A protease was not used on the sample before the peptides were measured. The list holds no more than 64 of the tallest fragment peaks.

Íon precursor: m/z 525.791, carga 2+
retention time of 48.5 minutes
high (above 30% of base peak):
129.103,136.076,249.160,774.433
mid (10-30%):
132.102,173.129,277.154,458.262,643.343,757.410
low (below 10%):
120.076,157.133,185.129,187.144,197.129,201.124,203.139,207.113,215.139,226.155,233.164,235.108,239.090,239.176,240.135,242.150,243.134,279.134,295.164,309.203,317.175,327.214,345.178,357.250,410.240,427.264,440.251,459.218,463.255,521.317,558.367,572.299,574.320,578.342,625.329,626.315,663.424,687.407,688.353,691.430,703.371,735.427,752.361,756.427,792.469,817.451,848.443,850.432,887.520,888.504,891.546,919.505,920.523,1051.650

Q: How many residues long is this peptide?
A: Its length is 9 residues.

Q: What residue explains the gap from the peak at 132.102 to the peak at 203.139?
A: Between the peaks lies a gap of 71.037, matching alanine (A), for which the residue mass is 71.037.

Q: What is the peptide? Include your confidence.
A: YLSEKLNAL (prob. 0.99)

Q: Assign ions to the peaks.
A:
136.08 imm Y
249.16 a2
774.43 y7
277.15 b2
458.26 internal-LSEK
757.41 y7-NH3
173.13 internal-LS-CO
132.10 y1
887.52 y8
756.43 y7-H2O
558.37 y5
919.51 b8
345.18 internal-SEK
201.12 internal-LS
848.44 b7
185.13 y2-H2O
203.14 y2
427.26 internal-KLNA
687.41 y6

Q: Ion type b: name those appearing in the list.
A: b2, b7 and b8.

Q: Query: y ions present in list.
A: y1, y2, y5, y6, y7 and y8.